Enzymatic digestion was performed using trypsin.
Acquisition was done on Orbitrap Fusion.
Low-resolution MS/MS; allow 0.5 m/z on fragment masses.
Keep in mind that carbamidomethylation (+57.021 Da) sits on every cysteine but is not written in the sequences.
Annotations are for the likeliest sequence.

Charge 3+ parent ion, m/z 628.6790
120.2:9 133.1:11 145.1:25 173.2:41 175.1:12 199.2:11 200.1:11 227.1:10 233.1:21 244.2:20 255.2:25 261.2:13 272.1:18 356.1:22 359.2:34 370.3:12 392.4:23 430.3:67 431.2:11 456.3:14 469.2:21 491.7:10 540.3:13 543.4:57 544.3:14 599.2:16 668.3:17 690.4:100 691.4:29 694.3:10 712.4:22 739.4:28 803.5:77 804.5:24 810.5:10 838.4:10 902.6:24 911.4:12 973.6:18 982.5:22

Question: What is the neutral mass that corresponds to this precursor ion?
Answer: By the relation M = (m/z − 1.00728) × 3, M is 1883.015 Da.

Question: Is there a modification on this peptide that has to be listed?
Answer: No, none to report.

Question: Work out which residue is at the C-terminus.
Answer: R, arginine.

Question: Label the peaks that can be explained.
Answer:
120.2 Imm-F
145.1 a2
173.2 b2
175.1 y1
244.2 b3
255.2 y2-NH3
272.1 y2 or y5++
359.2 y3
392.4 b8++
430.3 y4
431.2 y4 iso1
456.3 b9++
491.7 b10++
543.4 y5
544.3 y5 iso1
599.2 b6
690.4 y6
691.4 y6 iso1
712.4 b7
803.5 y7
804.5 y7 iso1
902.6 y8
911.4 b9
973.6 y9
982.5 b10

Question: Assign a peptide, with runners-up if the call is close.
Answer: TAAPEEIAQAVLFLASPR (prob. 0.99)

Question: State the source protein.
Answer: Oxidoreductase, short chain dehydrogenase/reductase family protein (MSMEG_6753, A0R723), residues 205 to 222.

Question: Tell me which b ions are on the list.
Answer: b2, b3, b6, b7, b8, b9 and b10.

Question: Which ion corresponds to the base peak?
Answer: The ion y6 accounts for m/z 690.4: the last 6 residues (FLASPR), charge 1+.